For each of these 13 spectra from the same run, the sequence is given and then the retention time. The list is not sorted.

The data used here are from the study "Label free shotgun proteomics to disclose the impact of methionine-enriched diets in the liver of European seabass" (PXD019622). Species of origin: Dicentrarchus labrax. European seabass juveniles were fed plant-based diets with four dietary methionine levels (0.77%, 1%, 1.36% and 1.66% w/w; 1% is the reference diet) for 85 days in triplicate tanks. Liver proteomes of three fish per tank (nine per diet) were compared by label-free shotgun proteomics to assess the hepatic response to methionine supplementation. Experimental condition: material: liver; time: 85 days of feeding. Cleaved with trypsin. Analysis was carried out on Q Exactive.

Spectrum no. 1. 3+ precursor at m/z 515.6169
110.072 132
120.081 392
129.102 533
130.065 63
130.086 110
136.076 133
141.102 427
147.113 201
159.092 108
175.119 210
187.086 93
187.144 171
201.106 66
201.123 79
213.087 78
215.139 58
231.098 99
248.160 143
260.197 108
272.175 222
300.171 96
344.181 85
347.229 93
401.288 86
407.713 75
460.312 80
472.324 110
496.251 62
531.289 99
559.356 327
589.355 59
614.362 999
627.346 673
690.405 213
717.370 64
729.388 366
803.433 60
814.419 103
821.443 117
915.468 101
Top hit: ERLDLPMTEIVTK, probability 99%
Fragment ions:
147.113	y1+
248.160	y2+
347.229	y3+
460.312	y4+
589.355	y5+
690.405	y6+
821.443	y7+
627.346	b5+
129.102	y1-H2O+
130.086	y1-NH3+
803.433	y7-H2O+
496.251	b4-H2O+
344.181	int. TEI
RT: 86.2 min

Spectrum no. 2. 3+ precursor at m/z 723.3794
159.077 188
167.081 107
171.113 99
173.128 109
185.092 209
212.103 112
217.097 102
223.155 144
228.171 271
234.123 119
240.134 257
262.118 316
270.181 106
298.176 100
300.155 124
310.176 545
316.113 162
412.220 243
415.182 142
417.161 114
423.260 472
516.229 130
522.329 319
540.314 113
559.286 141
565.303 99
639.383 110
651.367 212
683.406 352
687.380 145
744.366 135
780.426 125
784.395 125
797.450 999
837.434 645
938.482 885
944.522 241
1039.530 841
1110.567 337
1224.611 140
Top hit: GTVKPSLNFNATTDAEVLYK, probability 99%
Fragment ions:
310.176	y2+
423.260	y3+
522.329	y4+
651.367	y5+
837.434	y7+
938.482	y8+
1039.530	y9+
1110.567	y10+
1224.611	y11+
159.077	b2+
683.406	b7+
797.450	b8+
944.522	b9+
565.303	b11++
240.134	b3-H2O+
780.426	b8-NH3+
167.081	int. PS-H2O
185.092	int. PS
228.171	int. VK
234.123	int. NF-CO
262.118	int. NF
298.176	int. PSL
300.155	int. AEV
316.113	int. DAE
412.220	int. PSLN
415.182	int. DAEV
417.161	int. TDAE
559.286	int. PSLNF
RT: 88.0 min

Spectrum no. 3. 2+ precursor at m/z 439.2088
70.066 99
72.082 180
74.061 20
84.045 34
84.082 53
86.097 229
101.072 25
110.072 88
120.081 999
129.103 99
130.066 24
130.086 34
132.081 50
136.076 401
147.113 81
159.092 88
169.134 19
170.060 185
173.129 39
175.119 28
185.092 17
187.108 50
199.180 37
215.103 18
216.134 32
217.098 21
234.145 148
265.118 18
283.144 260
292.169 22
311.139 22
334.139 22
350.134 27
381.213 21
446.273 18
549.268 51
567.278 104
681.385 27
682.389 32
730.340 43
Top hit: FYEGFSK, probability 99%
Fragment ions:
147.113	y1+
234.145	y2+
381.213	y3+
567.278	y5+
730.340	y6+
311.139	b2+
129.103	y1-H2O+
130.086	y1-NH3+
216.134	y2-H2O+
549.268	y5-H2O+
283.144	a2+
334.139	int. EGF
350.134	int. YEG
84.045	immonium E-H2O
84.082	immonium K-NH3
120.081	immonium F
136.076	immonium Y
RT: 44.9 min

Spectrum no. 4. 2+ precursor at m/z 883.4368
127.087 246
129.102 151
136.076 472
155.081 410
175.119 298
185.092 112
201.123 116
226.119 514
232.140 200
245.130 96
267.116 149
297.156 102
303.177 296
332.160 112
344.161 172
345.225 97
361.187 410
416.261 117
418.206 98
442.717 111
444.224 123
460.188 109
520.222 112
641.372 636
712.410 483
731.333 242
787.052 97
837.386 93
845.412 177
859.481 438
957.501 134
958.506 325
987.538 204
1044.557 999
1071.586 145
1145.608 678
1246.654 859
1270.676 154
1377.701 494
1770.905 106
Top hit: GPAYMTTGQFAPQALGR, probability 99%
Fragment ions:
175.119	y1+
232.140	y2+
345.225	y3+
416.261	y4+
641.372	y6+
712.410	y7+
859.481	y8+
987.538	y9+
1044.557	y10+
1145.608	y11+
1246.654	y12+
1377.701	y13+
155.081	b2+
226.119	b3+
520.222	b5+
127.087	a2+
297.156	int. APQ
332.160	int. PAY
444.224	int. QFAP
136.076	immonium Y
RT: 86.6 min

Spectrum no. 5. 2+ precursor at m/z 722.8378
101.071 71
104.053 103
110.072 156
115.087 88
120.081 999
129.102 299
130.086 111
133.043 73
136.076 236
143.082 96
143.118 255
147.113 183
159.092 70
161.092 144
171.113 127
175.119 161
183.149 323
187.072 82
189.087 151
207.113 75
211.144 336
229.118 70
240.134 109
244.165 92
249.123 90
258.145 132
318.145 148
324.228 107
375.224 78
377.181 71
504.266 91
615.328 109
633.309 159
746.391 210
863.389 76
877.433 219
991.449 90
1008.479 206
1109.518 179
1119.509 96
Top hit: TSFTMMIEEVEK, probability 99%
Fragment ions:
147.113	y1+
375.224	y3+
504.266	y4+
633.309	y5+
746.391	y6+
877.433	y7+
1008.479	y8+
1109.518	y9+
189.087	b2+
129.102	y1-H2O+
130.086	y1-NH3+
258.145	y2-H2O+
991.449	y8-NH3+
318.145	b3-H2O+
161.092	a2+
229.118	int. EV
249.123	int. FT
104.053	immonium M
120.081	immonium F
RT: 113.5 min

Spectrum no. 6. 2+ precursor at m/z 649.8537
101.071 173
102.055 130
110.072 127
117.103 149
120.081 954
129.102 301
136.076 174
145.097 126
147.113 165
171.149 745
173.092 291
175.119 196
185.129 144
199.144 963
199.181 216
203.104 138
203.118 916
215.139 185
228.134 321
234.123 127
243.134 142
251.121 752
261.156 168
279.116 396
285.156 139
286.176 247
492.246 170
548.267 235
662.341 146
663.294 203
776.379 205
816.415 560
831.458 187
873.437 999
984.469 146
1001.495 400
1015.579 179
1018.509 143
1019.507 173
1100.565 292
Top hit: VVVQGPGPWGFR, probability 99%
Fragment ions:
175.119	y1+
662.341	y5+
816.415	y7+
873.437	y8+
1001.495	y9+
1100.565	y10+
199.144	b2+
548.267	y4-NH3+
984.469	y9-NH3+
171.149	a2+
228.134	int. VQ
285.156	int. VQG
101.071	immonium Q
120.081	immonium F
RT: 88.5 min

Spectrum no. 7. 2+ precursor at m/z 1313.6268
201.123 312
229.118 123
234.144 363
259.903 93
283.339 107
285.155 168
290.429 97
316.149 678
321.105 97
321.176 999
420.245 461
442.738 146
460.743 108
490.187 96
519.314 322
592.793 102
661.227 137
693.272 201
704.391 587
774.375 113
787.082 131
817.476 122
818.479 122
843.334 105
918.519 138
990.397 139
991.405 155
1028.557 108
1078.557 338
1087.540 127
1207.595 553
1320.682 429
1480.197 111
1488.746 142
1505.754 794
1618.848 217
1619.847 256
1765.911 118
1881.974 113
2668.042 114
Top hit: TVDLSDDDFLGQLEC[Carbamidomethyl]TLGQVVSSK, probability 99%
Fragment ions:
234.144	y2+
321.176	y3+
420.245	y4+
519.314	y5+
704.391	y7+
817.476	y8+
918.519	y9+
1078.557	y10+
1207.595	y11+
1320.682	y12+
1505.754	y14+
1618.848	y15+
1765.911	y16+
201.123	b2+
316.149	b3+
1488.746	y14-NH3+
843.334	b8-H2O+
990.397	b9-H2O+
229.118	int. DL
285.155	int. GQV
818.479	y8+ isotope
991.405	b9-H2O+ isotope
1619.847	y15+ isotope
RT: 151.2 min

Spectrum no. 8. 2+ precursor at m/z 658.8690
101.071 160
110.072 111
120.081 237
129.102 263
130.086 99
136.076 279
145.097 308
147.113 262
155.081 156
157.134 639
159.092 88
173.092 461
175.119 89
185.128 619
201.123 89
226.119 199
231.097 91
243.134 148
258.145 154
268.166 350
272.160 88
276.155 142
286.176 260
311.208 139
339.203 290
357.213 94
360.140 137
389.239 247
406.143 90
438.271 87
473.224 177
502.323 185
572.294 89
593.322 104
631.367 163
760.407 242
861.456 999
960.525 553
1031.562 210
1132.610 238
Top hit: LATAVTEELLEK, probability 99%
Fragment ions:
147.113	y1+
276.155	y2+
389.239	y3+
502.323	y4+
631.367	y5+
760.407	y6+
861.456	y7+
960.525	y8+
1031.562	y9+
1132.610	y10+
185.128	b2+
286.176	b3+
357.213	b4+
129.102	y1-H2O+
130.086	y1-NH3+
258.145	y2-H2O+
593.322	y11-H2O++
268.166	b3-H2O+
339.203	b4-H2O+
438.271	b5-H2O+
157.134	a2+
145.097	int. AT-CO
155.081	int. AT-H2O
173.092	int. AT
201.123	int. VT
231.097	int. TE
243.134	int. EL
272.160	int. TAV
360.140	int. TEE
473.224	int. TEEL
RT: 81.8 min

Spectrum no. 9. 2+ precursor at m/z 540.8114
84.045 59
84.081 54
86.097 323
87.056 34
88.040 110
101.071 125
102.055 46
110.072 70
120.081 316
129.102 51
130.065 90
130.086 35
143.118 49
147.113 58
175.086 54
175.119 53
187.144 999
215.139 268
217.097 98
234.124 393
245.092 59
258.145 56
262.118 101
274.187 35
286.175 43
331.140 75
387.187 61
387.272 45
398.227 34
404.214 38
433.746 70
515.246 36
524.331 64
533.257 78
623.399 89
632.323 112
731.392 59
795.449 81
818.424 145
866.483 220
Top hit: TLAGDVHIVR, probability 99%
Fragment ions:
175.119	y1+
274.187	y2+
387.272	y3+
524.331	y4+
623.399	y5+
795.449	y7+
398.227	y7++
866.483	y8+
433.746	y8++
215.139	b2+
286.175	b3+
187.144	a2+
86.097	immonium L/I
88.040	immonium D
110.072	immonium H
Further peaks fit a co-eluting peptide: NFSVVEQEK (2+, m/z 540.27): y1+ 147.113, b2+ 262.118, y3+ 404.214, y4+ 533.257, y5+ 632.323, y6+ 731.392, y7+ 818.424
RT: 38.2 min

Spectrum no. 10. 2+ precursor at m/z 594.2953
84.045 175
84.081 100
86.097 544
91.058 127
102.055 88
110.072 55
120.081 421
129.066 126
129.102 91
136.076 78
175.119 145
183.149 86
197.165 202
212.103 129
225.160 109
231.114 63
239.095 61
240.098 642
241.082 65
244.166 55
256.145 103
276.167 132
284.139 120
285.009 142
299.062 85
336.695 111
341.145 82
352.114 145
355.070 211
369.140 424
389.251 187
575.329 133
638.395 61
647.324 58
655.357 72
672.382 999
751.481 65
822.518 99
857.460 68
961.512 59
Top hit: [Gln->pyro-Glu]-QQEFPWLTR, probability 99%
Fragment ions:
175.119	y1+
276.167	y2+
389.251	y3+
575.329	y4+
672.382	y5+
336.695	y5++
240.098	b2+
369.140	b3+
655.357	y5-NH3+
352.114	b3-NH3+
84.045	a1+
212.103	a2+
341.145	a3+
256.145	int. PW-CO
284.139	int. PW
86.097	immonium L/I
102.055	immonium E
120.081	immonium F
RT: 136.5 min

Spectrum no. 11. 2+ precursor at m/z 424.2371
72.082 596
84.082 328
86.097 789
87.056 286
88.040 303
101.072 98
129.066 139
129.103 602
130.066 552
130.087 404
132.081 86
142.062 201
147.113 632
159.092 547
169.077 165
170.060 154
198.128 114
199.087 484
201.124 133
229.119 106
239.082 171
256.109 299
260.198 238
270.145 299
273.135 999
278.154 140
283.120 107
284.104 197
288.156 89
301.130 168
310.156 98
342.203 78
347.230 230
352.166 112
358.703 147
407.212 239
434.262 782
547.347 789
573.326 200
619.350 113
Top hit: NWISSLK, probability 99%
Fragment ions:
147.113	y1+
260.198	y2+
347.230	y3+
434.262	y4+
547.347	y5+
301.130	b2+
129.103	y1-H2O+
130.087	y1-NH3+
358.703	y6-NH3++
283.120	b2-H2O+
284.104	b2-NH3+
87.056	a1+
273.135	a2+
201.124	int. IS
270.145	int. ISS-H2O
288.156	int. ISS
84.082	immonium K-NH3
86.097	immonium L/I
159.092	immonium W
RT: 66.9 min

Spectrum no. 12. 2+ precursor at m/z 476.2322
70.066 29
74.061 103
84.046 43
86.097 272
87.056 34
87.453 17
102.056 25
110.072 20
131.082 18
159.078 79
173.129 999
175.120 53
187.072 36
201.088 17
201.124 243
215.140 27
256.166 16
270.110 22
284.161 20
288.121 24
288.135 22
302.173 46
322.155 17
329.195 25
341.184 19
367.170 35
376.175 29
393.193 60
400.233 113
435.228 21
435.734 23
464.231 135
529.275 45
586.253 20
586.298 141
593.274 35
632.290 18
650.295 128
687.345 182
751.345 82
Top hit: SLTGEAAM[Oxidation]R, probability 99%
Fragment ions:
175.120	y1+
322.155	y2+
393.193	y3+
464.231	y4+
593.274	y5+
650.295	y6+
751.345	y7+
376.175	y7++
201.124	b2+
302.173	b3+
329.195	y3-CH4SO+
400.233	y4-CH4SO+
529.275	y5-CH4SO+
288.135	y5-H2O++
586.298	y6-CH4SO+
632.290	y6-H2O+
687.345	y7-CH4SO+
367.170	y7-H2O++
284.161	b3-H2O+
341.184	b4-H2O+
173.129	a2+
131.082	int. TG-CO
159.078	int. TG
187.072	int. GE
201.088	int. EA
215.140	int. LT
270.110	int. TGE-H2O
288.121	int. TGE
74.061	immonium T
84.046	immonium E-H2O
86.097	immonium L/I
102.056	immonium E
RT: 22.1 min

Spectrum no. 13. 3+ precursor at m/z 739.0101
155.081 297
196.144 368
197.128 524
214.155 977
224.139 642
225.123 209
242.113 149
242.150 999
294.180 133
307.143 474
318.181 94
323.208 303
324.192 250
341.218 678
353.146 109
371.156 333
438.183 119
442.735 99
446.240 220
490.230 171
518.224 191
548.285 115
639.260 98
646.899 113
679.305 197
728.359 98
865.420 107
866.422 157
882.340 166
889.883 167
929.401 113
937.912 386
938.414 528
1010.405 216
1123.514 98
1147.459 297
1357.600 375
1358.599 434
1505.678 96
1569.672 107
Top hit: QLVPGSEFPLHQENSNMC[Carbamidomethyl]K, probability 90%
Fragment ions:
307.143	y2+
438.183	y3+
639.260	y5+
882.340	y7+
1010.405	y8+
1147.459	y9+
1357.600	y11+
679.305	y11++
937.912	y16++
242.150	b2+
341.218	b3+
929.401	y16-NH3++
224.139	b2-H2O+
225.123	b2-NH3+
323.208	b3-H2O+
324.192	b3-NH3+
214.155	a2+
155.081	int. PG
197.128	int. VP
242.113	int. PGS
371.156	int. PGSE
518.224	int. PGSEF
938.414	y16++ isotope
1358.599	y11+ isotope
RT: 67.2 min